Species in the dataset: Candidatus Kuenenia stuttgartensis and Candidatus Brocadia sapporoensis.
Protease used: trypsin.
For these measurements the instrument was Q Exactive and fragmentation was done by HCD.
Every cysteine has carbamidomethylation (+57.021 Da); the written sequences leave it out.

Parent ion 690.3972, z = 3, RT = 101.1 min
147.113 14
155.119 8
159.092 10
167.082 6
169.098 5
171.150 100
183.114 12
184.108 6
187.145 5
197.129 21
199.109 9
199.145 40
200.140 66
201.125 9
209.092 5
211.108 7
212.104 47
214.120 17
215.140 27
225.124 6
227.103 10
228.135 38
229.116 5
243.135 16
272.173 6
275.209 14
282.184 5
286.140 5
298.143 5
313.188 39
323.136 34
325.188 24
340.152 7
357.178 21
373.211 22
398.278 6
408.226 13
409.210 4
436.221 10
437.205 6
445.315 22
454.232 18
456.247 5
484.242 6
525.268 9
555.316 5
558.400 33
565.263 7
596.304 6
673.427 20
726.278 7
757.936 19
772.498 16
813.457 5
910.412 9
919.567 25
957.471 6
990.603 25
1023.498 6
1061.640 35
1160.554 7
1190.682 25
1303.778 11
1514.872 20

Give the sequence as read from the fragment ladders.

For the precursor at m/z 690.3972 in charge state 3+, the neutral mass is 2068.170 Da.

y series, read from the C-terminus, starting from water plus a proton (19.018):
y1 147.113: +128.095 = K
y2 275.209: +128.096 = K
y4 445.315: +170.106 = a gap (could be A + V, or G + L/I, in either order)
y5 558.400: +113.085 = L/I
y6 673.427: +115.027 = D
y7 772.498: +99.071 = V
y8 919.567: +147.069 = F
y9 990.603: +71.036 = A
y10 1061.640: +71.037 = A
y11 1190.682: +129.042 = E
y12 1303.778: +113.096 = L/I
y14 1514.872: +211.094 = a gap (could be N + P, in either order)
Difference between MH+ and the last y ion: 554.31 = an unassigned stretch

The b ladder begins at 1.007 (a proton) and is read from the N-terminus:
b2 199.145: +198.138 = a mass that would fit V + V
b3 313.188: +114.043 = N
b5 555.316: +242.128 = a gap (could be E + L/I, or K + N, in either order)

These steps get as far as <198.138>N<242.128><211.094>LEAAFVDL<170.106>KK, leaving the gaps open. Any L could be I.

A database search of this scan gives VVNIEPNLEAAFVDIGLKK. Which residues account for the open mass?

The gap of 198.138 is VV, calculated 198.137.
The gap of 242.128 is IE, calculated 242.127.
The gap of 211.094 is PN, calculated 211.096.
The gap of 170.106 is GL, calculated 170.106.
Peptide mass: 2068.157 Da (calculated).

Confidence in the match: very strong, 99%
Peaks accounted for: 147.113 is y1, 171.150 is a2, 184.108 is int(PN-CO), 199.109 is int(EP-CO), 199.145 is b2, 200.140 is int(NI-CO), 209.092 is int(EP-H2O), 212.104 is int(PN), 214.120 is int(VN), 215.140 is int(IE-CO), 225.124 is int(IE-H2O), 227.103 is int(EP), 228.135 is int(NI), 243.135 is int(IE), 275.209 is y2, 286.140 is int(DIG), 313.188 is b3, 325.188 is int(PNL), 357.178 is int(NIE), 445.315 is y4, 454.232 is int(NIEP), 456.247 is int(VNIE), 525.268 is int(PNLEA), 555.316 is b5, 558.400 is y5, 596.304 is int(PNLEAA), 673.427 is y6, 757.936 is y14(2+), 772.498 is y7, 813.457 is y15-H2O(2+), 919.567 is y8, 990.603 is y9, 1061.640 is y10, 1190.682 is y11, 1303.778 is y12, 1514.872 is y14